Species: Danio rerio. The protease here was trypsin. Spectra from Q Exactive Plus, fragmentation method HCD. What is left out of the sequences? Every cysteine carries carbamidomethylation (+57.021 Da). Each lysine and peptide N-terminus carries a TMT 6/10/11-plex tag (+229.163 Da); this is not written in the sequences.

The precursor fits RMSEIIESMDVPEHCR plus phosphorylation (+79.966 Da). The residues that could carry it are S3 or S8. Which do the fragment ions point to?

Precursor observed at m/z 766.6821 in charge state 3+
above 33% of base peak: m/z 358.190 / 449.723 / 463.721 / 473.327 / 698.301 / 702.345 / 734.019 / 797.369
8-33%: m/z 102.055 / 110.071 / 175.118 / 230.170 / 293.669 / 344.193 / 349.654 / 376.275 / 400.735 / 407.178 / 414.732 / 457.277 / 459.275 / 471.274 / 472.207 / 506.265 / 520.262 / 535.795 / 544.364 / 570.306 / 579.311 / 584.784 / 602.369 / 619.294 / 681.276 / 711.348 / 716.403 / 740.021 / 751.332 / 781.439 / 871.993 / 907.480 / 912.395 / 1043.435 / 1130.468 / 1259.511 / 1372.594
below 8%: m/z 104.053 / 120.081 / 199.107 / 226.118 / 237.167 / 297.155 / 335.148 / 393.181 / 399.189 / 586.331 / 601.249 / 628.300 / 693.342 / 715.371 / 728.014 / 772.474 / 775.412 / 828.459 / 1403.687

The modification is placed on S3, which gives RMS(ph)EIIESMDVPEHCR. b5 2+ at 463.721, b6 2+ at 520.262 and y9 at 1130.468 can be explained by S3 but not by S8.

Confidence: almost certain
Peak assignments: 175.118 is y1; 335.148 is y2; 472.207 is y3; 601.249 is y4; 698.301 is y5; 349.654 is y5 2+; 797.369 is y6; 399.189 is y6 2+; 912.395 is y7; 1043.435 is y8; 1130.468 is y9; 1259.511 is y10; 1372.594 is y11; 407.178 is b4 2+; 463.721 is b5 2+; 520.262 is b6 2+; 584.784 is b7 2+; 628.300 is b8 2+; 751.332 is b10 2+; 681.276 is y5-NH3; 586.331 is b3-H3PO4; 293.669 is b3-H3PO4 2+; 715.371 is b4-H3PO4; 358.190 is b4-H3PO4 2+; 828.459 is b5-H3PO4; 414.732 is b5-H3PO4 2+; 471.274 is b6-H3PO4 2+; 535.795 is b7-H3PO4 2+; 579.311 is b8-H3PO4 2+; 619.294 is b8-H2O 2+; 1403.687 is b10-H3PO4; 702.345 is b10-H3PO4 2+; 734.019 is precursor-H3PO4 3+; 102.055 is immonium E; 104.053 is immonium M; 110.071 is immonium H; 230.170 is tag ion